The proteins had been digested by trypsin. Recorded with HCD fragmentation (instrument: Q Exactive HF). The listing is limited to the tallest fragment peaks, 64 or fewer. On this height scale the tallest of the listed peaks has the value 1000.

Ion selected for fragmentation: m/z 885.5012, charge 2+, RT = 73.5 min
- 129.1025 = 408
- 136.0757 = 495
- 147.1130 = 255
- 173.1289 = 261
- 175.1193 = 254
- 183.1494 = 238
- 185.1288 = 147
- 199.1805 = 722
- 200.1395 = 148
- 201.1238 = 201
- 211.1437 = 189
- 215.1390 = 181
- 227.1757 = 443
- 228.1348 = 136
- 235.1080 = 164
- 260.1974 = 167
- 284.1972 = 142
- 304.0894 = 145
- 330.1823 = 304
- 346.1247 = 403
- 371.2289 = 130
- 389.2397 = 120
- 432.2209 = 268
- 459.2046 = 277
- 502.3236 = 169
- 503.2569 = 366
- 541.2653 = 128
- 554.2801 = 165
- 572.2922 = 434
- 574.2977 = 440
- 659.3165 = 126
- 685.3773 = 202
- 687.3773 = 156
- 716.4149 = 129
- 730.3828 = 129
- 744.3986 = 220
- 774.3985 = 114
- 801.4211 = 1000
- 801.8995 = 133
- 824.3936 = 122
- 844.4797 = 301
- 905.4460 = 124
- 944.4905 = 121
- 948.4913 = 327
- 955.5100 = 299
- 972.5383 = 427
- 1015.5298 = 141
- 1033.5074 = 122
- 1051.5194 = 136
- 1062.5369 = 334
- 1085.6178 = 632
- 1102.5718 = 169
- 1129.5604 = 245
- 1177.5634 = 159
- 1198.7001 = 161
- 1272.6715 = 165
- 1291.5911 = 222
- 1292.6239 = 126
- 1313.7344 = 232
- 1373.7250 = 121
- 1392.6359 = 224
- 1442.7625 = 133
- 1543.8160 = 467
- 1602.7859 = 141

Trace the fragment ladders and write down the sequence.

With m/z 885.5012 and charge 2+, the precursor has a neutral mass of 1768.988 Da.

y series, read from the C-terminus, beginning at water plus a proton (19.018):
y1 147.1130: +128.0952 = K
y2 260.1974: +113.0844 = L/I
y3 389.2397: +129.0423 = E
y4 502.3236: +113.0839 = L/I
y6 716.4149: +214.0913 = a gap that may be D + V (this step gives no order)
y7 844.4797: +128.0648 = Q
y8 972.5383: +128.0586 = Q
y9 1085.6178: +113.0795 = L/I
y10 1198.7001: +113.0823 = L/I
y11 1313.7344: +115.0343 = D
y12 1442.7625: +129.0281 = E
y13 1543.8160: +101.0535 = T
Subtracting the last y ion from MH+: 226.18 = tentatively L/I + L/I

b series, N-terminal residue first, counted from a proton (1.007):
b2 227.1757: +226.1684 = tentatively L/I + L/I
b(n) 572.2922: +345.1165 = a gap (residues unknown)
b(n) 685.3773: +113.0851 = L/I

What the steps support is <226.1684>TEDLLQQ<214.0913>LELK; they leave the rest open. L = Leu or Ile.

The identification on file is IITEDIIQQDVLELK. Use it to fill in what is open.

226.1684: II, 226.168 by calculation
214.0913: DV, 214.095 by calculation
The peptide's calculated mass is 1768.982 Da.

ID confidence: very strong, 99%
Fragment annotation: 199.1805 a2, 1085.6178 y9, 1543.8160 y13, 227.1757 b2, 572.2922 b5, 972.5383 y8, 129.1025 y1-H2O, 346.1247 int TED, 844.4797 y7, 955.5100 y8-NH3, 147.1130 y1, 1313.7344 y11, 685.3773 b6, 502.3236 y4, 260.1974 y2, 554.2801 b5-H2O, 1198.7001 y10, 1442.7625 y12, 371.2289 y3-H2O, 716.4149 y6, 389.2397 y3